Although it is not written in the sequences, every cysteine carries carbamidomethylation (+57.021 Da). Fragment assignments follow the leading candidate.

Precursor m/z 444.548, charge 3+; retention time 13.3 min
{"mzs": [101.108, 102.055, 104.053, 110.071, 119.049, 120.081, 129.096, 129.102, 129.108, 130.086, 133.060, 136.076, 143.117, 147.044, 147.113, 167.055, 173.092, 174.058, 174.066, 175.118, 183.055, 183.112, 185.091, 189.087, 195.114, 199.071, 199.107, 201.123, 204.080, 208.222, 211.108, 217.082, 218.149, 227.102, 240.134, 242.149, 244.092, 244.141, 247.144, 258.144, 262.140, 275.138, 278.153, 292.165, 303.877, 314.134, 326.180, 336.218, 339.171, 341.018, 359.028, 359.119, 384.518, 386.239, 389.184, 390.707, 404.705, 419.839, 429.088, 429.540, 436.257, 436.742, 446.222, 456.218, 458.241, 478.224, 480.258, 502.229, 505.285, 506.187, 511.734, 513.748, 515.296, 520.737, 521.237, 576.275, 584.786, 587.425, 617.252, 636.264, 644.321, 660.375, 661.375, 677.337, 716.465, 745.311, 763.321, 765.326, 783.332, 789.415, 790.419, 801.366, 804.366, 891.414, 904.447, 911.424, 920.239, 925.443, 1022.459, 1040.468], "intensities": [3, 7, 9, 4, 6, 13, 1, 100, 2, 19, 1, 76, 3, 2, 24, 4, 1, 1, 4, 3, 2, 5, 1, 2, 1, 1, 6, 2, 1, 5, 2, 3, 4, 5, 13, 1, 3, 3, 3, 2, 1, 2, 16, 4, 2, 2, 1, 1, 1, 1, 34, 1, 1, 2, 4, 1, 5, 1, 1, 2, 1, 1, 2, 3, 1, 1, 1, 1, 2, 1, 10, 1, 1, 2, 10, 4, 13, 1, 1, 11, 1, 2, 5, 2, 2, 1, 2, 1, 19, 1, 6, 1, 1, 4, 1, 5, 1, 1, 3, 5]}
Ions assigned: y_1 +K 147.11 | y_2 +M 278.15 | y_4 +NE 521.24 | y_5 +D 636.26 | y_6 +F 783.33 | y_7 +K 911.42 | y_7(2+) 456.22 | y_8 +E 1040.47 | y_8(2+) 520.74 | y_9(2+) +K 584.79 | b_2 +YK 292.17 | b_3(2+) +E 211.11 | b_7 925.44 | y_1-H2O 129.10 | y_1-NH3 130.09 | y_3-H2O 389.18 | y_6-H2O 765.33 | y_8-H2O 1022.46 | y_8-H2O(2+) 511.73 | y_9-NH3(2+) 576.28 | b_2-NH3 275.14 | int(KE-H2O) 240.13 | int(NE) 244.09 | int(KE) 258.14 | int(DNE) 359.12 | int(KEK) 386.24 | int(FDNE) 506.19 | immonium K 101.11 | immonium E 102.06 | immonium M 104.05 | immonium F 120.08 | immonium Y 136.08
Match: YKEKFDNEMK, 99%
Molecular formula: C59H90N14O19S
Backbone bonds with an ion: 9 of 9
Species: Homo sapiens
Neutral mass: 1330.622 Da
Order taken from the database: none

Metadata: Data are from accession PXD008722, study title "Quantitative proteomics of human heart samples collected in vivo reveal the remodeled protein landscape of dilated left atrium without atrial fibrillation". The biological source of the sample is Homo sapiens. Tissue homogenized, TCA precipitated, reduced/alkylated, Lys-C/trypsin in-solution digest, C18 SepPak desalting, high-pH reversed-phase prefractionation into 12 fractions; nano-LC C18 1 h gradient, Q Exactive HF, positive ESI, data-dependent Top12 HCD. Sample details: material: right atrium biopsy; clinical group: mitral valve regurgitation; fraction: 5. Digestion: trypsin. Precursors were fragmented using HCD.